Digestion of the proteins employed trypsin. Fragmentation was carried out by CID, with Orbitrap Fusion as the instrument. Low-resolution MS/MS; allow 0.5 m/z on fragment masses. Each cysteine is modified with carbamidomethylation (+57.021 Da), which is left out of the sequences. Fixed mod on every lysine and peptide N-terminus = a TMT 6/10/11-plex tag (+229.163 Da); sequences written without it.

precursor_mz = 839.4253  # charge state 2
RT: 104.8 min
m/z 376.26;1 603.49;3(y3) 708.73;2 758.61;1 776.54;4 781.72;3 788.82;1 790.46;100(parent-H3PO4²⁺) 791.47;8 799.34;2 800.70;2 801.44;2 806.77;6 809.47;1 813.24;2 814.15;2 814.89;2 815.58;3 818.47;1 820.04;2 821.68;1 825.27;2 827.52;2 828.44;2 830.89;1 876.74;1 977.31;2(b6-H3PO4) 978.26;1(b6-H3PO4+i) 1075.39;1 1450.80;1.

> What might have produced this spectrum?
RFS[Phospho]MEDLNK - strong, 95%

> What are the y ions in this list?
y3.

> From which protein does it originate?
Cyclin-dependent kinase 18 (Cdk18, Q04899), residues 64 to 72.

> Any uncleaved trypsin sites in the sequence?
1 left uncut: after R1.